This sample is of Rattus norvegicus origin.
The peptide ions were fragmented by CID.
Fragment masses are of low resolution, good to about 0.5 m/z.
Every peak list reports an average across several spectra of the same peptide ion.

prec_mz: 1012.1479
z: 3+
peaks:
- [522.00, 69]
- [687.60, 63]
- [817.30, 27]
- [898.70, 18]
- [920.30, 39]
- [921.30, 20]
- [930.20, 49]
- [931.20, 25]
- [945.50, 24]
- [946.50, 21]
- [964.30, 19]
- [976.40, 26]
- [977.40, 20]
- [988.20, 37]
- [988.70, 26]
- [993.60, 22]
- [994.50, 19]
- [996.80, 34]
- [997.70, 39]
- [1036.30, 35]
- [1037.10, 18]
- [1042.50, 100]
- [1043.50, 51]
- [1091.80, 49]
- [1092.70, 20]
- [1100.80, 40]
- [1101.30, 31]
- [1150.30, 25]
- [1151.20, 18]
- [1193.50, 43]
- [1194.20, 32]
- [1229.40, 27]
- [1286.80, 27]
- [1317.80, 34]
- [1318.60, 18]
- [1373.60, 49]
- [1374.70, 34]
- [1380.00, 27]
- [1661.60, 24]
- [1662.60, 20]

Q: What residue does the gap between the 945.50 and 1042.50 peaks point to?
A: The spacing of 97.00 matches proline (P), whose residue mass is 97.05.

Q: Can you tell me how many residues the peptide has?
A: The peptide has 26 residues.

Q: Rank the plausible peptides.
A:
- YLWDASVEPDPEKMPSFPPNYGLPER (prob. 99%)

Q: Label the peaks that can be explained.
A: 945.50 y8, 1042.50 y9 +P, 522.00 y9²⁺, 1373.60 y12 +PSF, 687.60 y12²⁺, 930.20 y16²⁺, 1036.30 y18²⁺ +PD, 1100.80 y19²⁺ +E, 1150.30 y20²⁺ +V, 1193.50 y21²⁺ +S, 1229.40 y22²⁺ +A, 1286.80 y23²⁺ +D, 1380.00 y24²⁺ +W, 920.30 y24³⁺, 964.30 b8, 1661.60 b14, 996.80 b17²⁺ +PSF, 1317.80 b23²⁺, 817.30 b7-H2O or y14²⁺, 1043.50 y9 M+1, 1374.70 y12 M+1, 1662.60 b14 M+1

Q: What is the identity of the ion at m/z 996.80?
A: m/z 996.80 represents b17²⁺, namely the first 17 residues (YLWDASVEPDPEKMPSF), charge 2+.

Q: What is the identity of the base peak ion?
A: The ion y9 accounts for m/z 1042.50: the last 9 residues (PPNYGLPER), charge 1+.

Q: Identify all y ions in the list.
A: y8, y9, y12, y16, y18, y19, y20, y21, y22, y23 and y24.